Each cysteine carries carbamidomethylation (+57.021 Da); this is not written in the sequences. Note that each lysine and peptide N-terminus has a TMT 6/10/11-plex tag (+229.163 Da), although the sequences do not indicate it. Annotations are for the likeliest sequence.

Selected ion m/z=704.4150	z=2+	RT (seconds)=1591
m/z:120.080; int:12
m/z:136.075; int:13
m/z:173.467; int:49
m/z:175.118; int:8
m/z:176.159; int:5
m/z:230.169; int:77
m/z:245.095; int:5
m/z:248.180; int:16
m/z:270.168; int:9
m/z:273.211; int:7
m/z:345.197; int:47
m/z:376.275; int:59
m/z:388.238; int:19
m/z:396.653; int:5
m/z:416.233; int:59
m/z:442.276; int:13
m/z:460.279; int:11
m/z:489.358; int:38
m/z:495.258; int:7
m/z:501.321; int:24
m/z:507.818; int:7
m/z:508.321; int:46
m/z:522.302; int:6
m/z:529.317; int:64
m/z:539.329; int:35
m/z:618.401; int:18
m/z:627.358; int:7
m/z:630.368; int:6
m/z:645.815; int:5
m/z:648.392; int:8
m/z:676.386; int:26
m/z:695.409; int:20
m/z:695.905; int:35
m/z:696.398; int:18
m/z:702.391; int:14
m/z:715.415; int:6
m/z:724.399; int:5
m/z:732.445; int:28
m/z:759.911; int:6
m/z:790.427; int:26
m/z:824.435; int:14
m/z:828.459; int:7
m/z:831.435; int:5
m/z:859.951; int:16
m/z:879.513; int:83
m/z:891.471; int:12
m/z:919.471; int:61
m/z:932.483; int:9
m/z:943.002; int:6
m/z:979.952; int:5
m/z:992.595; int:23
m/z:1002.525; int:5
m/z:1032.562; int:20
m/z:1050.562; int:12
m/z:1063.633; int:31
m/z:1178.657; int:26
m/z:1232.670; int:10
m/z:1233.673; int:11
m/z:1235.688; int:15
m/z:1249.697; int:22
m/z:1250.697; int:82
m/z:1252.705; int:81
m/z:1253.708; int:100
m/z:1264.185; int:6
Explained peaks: y1 +K 376.275, y2 +L 489.358, y3 +E 618.401, y4 +N 732.445, y5 +F 879.513, y6 +I 992.595, y7 +A 1063.633, b1 +D 345.197, b2 +A 416.233, b3 +I 529.317, b4 +F 676.386, b5 +N 790.427, b6 +E 919.471, b7 +L 1032.562, y4-NH3 715.415, a2 388.238, a3 501.321, a4 648.392, a6 891.471, precursor-H2O++ 695.409, precursor-NH3++ 695.905, immonium F 120.080, tag ion 230.169
Best candidate: DAIFNELK
Certainty: 0.99
Alternatives: none
Modifications: only the fixed ones; Chemical formula: C59[13C]8H108N12[15N]2O18; Theoretical neutral mass: 1406.8175 Da; Error: -1.5 ppm; Matched intensity: 52%; Bonds covered: 7 of 7; Protein's organism: Chaetomium thermophilum; Measured neutral mass: 1406.815 Da; Order not fixed by the main ion series: none

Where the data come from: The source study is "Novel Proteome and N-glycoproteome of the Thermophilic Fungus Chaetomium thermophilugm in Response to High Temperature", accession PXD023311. The material is from Thermochaetoides thermophila. Experimental condition: strain: CGMCC 3.17990; material: mycelium; medium: CCM medium; time: 3 days growth; temperature: 30, 50 and 55 °C mixed in one TMT set; fraction: 1. Proteolysis was carried out with trypsin. Precursors were fragmented using HCD; instrument: Q Exactive Plus.